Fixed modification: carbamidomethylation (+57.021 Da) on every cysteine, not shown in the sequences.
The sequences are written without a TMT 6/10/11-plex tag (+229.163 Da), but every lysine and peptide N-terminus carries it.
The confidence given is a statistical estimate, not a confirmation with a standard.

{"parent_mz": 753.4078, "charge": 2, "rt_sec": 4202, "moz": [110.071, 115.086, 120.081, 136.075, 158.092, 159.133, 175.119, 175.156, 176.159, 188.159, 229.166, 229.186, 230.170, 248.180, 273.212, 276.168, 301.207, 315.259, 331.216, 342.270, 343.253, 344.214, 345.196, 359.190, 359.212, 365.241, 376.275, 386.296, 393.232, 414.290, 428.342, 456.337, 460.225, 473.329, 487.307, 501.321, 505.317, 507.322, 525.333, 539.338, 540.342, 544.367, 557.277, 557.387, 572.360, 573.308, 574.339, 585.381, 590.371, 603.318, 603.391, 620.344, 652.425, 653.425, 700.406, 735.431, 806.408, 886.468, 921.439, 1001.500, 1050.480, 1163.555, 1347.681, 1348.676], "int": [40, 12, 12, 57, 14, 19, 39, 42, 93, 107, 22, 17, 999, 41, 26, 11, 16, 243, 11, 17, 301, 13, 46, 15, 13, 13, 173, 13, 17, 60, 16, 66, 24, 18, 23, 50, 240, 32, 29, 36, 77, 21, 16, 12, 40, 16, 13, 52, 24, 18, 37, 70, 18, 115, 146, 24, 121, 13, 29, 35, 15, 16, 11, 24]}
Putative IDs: {"IIEN(deam)GEN(deam)EK": "firm"}
Error: -1.1 ppm
Explained intensity: 65%
Backbone bonds with an ion: 7 of 8
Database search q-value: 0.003
From protein: Oligoribonuclease, mitochondrial (REXO2, Q9Y3B8)
Position in protein: 226-234
Organism: Homo sapiens
Stretches of unproven order: G5-E6
Peak assignments: tag ion (230.170); a1 (315.259); b1 (343.253); y1 (376.275); a2 (428.342); b2 (456.337); y2-H2O (487.307); y2 (505.317); a3 (557.387); b3 (585.381); y3-NH3 (603.318); y3 (620.344); b4 (700.406); y5 (806.408); b6 (886.468); y6 (921.439); b7 (1001.500); y7 (1050.480); y8 (1163.555)

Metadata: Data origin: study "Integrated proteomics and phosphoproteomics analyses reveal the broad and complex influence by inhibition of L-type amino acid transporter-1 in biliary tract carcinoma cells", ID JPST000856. The biological source of the sample is Homo sapiens. Digested with trypsin. Mass spectrometer: Q Exactive.